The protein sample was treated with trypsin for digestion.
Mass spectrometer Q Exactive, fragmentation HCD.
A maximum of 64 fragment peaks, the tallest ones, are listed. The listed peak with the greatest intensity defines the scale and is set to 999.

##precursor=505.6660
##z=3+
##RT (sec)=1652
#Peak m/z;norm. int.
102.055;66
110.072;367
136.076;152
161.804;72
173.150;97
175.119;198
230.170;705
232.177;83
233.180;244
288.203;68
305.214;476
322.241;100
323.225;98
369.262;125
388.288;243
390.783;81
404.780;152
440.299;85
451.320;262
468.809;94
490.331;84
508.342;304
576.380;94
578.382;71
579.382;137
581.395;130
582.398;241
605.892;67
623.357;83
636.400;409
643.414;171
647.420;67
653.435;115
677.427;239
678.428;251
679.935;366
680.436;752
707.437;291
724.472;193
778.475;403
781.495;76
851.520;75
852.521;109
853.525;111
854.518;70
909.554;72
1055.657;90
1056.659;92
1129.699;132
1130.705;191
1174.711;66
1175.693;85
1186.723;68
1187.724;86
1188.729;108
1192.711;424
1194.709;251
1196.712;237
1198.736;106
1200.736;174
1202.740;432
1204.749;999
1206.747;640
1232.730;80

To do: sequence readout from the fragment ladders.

The precursor, m/z 505.6660 with charge state 3+, has neutral mass 1513.976 Da.

y-ion ladder, read starting at the C-terminus, from H2O plus a proton (19.018):
y1 451.320: +432.302 = K(+304.21)
y2 508.342: +57.022 = G
y3 579.382: +71.040 = A
y4 636.400: +57.018 = G
y5 707.437: +71.037 = A
y6 778.475: +71.038 = A
Delta (MH+ - last y): 736.51 = K(+304.21) with the terminal +304.21

The assignment is [+304.2071]-K[+304.2071]AAGAGK[+304.2071], and calculation gives its mass as 1513.976 Da.

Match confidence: near certain
Annotated peaks: {"305.214": "whole tag", "369.262": "b1^2+", "404.780": "b2^2+", "440.299": "b3^2+", "451.320": "y1", "468.809": "b4^2+", "490.331": "y2-18", "508.342": "y2", "579.382": "y3", "636.400": "y4", "707.437": "y5", "778.475": "y6"}